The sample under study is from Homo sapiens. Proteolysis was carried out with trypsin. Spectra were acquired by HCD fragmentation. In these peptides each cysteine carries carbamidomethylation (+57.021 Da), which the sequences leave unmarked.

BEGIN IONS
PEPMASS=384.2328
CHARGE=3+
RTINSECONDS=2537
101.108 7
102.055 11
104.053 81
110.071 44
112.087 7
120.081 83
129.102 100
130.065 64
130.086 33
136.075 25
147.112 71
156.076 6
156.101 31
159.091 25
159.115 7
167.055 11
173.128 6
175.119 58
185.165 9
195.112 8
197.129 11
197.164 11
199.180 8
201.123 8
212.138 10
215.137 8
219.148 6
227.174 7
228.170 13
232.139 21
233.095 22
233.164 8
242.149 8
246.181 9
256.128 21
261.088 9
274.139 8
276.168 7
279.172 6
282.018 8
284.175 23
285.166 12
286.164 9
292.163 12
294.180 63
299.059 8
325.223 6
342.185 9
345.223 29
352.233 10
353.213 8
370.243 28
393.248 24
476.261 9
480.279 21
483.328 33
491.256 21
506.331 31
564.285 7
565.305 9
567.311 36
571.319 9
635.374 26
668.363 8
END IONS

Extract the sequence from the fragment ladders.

Precursor m/z = 384.2328, charge = 3+, neutral mass = 1149.677 Da.

Reading the y ions from the C-terminus, with water plus a proton (19.018) as the start:
y1 147.112: +128.094 = K
y2 294.180: +147.068 = F
y3 393.248: +99.068 = V
y4 480.279: +87.031 = S
y5 567.311: +87.032 = S
y6 668.363: +101.052 = T
The whole peptide (MH+) lies 482.32 above the last y ion, matching a gap, not read here

b-ion ladder, read starting at the N-terminus, from a single proton (1.007):
b(n) 370.243: +369.236 = a gap, not read here
b(n) 483.328: +113.085 = L/I

These steps get as far as {369.236}LTSSVFK, leaving the gaps open. I and L are not distinguished.

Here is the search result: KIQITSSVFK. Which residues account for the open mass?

Gap 369.236 -> KIQ (369.238)
Its calculated mass is 1149.676 Da, and the precursor gives 1149.677.

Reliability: 99%
Ions assigned: y1 (147.112), y2 (294.180), y3 (393.248), y3++ (197.129), y4 (480.279), y5 (567.311), y6 (668.363), b3 (370.243), b4 (483.328), y1-H2O (129.102), y1-NH3 (130.086), y2-H2O (276.168), b3-H2O (352.233), b3-NH3 (353.213), b4-H2O++ (233.164), b5-NH3++ (284.175), a1 (101.108), internal SSV-H2O (256.128), internal SSV (274.139), F immonium (120.081)